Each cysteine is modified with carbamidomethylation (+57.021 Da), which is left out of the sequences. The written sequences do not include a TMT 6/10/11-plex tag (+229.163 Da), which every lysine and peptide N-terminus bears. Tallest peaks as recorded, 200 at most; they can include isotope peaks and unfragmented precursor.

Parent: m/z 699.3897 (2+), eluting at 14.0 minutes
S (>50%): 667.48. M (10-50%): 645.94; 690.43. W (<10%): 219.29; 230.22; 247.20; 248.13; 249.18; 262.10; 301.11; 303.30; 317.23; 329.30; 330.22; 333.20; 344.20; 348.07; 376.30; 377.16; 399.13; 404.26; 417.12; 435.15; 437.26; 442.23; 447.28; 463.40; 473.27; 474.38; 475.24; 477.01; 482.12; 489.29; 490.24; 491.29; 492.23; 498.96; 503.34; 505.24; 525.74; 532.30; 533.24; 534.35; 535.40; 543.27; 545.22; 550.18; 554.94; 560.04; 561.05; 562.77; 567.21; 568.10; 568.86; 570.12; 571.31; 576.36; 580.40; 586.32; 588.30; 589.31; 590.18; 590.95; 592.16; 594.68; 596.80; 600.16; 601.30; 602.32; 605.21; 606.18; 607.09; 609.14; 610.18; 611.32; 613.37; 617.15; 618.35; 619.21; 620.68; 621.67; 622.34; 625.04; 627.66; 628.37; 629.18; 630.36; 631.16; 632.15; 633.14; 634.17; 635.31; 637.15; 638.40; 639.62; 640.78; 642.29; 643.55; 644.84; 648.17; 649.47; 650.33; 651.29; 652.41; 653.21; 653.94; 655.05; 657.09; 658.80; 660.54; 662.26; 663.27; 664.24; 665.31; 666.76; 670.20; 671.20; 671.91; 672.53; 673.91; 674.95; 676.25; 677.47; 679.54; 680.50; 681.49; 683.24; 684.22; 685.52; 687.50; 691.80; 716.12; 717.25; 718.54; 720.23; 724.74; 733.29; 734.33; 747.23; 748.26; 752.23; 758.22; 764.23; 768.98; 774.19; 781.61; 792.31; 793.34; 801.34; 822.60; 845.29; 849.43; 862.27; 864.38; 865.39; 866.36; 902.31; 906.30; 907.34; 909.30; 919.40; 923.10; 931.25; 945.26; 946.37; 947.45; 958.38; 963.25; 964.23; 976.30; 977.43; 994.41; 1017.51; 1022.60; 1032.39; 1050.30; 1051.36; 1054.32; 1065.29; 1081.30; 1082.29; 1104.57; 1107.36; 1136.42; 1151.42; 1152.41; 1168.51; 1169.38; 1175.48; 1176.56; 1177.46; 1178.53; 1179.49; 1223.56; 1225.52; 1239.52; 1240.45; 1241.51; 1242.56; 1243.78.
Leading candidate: SSETM[Oxidation]QLK, 90%
Modifications: oxidation on M5; Formula: C53[13C]8H106N12[15N]2O20S; Matched intensity: 7%; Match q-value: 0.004; Taxon: Homo sapiens
Marked peaks: 690.43 prec-H2O^2

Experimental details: Species: Homo sapiens. Recorded for this sample: material: cells (streptavidin-enriched proximity-labeled proteins); genotype: doxycycline-inducible AT1R-APEX overexpression; extract: biotin-streptavidin enrichment; method: TMT multiplexed labeling, Orbitrap. Digestion was done with trypsin. Fragmentation: CID. Fragment m/z values are accurate only to about 0.5.